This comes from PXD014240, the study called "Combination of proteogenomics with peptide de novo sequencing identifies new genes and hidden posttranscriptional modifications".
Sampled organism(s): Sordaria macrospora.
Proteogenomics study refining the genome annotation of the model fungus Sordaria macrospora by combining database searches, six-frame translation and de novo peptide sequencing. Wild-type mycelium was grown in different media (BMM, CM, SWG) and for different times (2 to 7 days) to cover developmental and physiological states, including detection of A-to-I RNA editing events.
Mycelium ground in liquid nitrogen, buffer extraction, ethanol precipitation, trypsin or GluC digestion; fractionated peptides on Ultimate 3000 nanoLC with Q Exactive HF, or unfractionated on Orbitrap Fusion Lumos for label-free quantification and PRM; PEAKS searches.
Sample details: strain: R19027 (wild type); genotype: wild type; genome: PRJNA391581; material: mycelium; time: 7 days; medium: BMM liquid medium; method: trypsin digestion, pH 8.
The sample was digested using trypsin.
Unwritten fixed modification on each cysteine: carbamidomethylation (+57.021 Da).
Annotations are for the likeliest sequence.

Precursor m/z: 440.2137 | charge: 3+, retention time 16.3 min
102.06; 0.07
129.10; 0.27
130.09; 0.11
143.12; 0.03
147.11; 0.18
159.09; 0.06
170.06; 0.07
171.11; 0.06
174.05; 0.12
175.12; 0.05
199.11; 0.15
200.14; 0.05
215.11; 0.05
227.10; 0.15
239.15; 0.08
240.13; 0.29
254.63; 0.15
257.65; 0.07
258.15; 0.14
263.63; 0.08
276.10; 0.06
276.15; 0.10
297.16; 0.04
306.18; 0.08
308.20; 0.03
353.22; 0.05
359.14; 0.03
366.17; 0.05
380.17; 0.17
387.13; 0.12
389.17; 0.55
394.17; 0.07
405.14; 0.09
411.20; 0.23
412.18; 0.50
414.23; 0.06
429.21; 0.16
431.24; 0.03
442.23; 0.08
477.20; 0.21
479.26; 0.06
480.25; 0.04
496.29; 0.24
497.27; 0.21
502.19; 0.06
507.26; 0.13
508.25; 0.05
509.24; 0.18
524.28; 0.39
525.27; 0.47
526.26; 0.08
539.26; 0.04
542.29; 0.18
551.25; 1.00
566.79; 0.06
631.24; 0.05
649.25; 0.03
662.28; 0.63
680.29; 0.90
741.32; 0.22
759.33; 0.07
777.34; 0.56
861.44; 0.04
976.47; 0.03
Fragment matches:
147.11,y1 +K
276.15,y2 +E
551.25,y4 +GW(diox)
680.29,y5 +E
777.34,y6 +P
389.17,y6^2+
429.21,b4
215.11,b4^2+
542.29,b5 +L
129.10,y1-18
130.09,y1-17
258.15,y2-18
477.20,y3-17
662.28,y5-18
759.33,y6-18
380.17,y6-18^2+
239.15,b2-18
240.13,b2-17
297.16,b3-17
411.20,b4-18
412.18,b4-17
524.28,b5-18
525.27,b5-17
199.11,int PE-28
227.10,int PE
276.10,int GW(diox)
387.13,int EGW(diox)-18
405.14,int EGW(diox)
414.23,int KGDL
502.19,int PEGW(diox)
631.24,int PEGW(diox)E
102.06,immonium E
159.09,immonium W
Putative peptide: QKGDLPEGW(diox)EK (0.90)
Modified residues: dioxidation on W9; Chemical formula: C57H87N15O21; Theoretical neutral mass: 1317.6201 Da; Precursor mass error: -0.6 ppm; Bonds covered: 6 of 10; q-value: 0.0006; Protein's organism: Sordaria macrospora; Neutral mass: 1317.619 Da